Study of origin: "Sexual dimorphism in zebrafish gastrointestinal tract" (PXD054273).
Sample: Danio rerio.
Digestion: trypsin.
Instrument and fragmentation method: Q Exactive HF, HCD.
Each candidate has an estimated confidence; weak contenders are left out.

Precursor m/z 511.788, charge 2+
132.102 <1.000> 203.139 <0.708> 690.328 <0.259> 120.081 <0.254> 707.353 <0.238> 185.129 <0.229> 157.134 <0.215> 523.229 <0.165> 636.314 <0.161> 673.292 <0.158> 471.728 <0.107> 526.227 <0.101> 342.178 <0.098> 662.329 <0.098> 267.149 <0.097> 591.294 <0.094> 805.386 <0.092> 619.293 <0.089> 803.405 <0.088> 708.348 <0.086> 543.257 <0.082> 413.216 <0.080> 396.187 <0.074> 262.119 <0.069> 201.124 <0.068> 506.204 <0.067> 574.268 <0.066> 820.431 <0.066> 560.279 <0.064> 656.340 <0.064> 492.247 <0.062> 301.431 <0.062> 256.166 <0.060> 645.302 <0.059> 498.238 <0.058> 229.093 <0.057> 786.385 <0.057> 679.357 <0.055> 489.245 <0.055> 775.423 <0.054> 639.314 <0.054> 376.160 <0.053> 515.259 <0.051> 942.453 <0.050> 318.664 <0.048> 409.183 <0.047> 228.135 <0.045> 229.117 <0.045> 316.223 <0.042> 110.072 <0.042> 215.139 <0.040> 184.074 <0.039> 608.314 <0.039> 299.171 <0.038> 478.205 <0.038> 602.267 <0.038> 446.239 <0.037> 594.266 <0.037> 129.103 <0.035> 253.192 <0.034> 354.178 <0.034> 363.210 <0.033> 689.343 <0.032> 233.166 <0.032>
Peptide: FFNNLALAL
Match probability: 99%
Not ruled out: none in contention
PTMs: none; Chemical formula: C50H75N11O12; Monoisotopic mass: 1021.5597 Da; Matched intensity: 63%; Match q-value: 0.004; Peptide ends: one end was not made by the enzyme
Peak assignments: 132.10 -> y1, 203.14 -> y2, 690.33 -> b6-NH3, 120.08 -> imm. F, 707.35 -> b6, 185.13 -> y2-H2O, 523.23 -> b4, 636.31 -> b5, 342.18 -> internal NNL, 267.15 -> a2, 619.29 -> b5-NH3, 803.41 -> b7-NH3, 413.22 -> internal NNLA, 262.12 -> internal FN, 506.20 -> b4-NH3, 820.43 -> b7, 256.17 -> internal ALA, 229.09 -> internal NN, 679.36 -> a6, 489.25 -> internal FNNL, 376.16 -> internal FNN, 409.18 -> b3, 228.14 -> internal NL, 316.22 -> y3, 299.17 -> internal NLA, 689.34 -> b6-H2O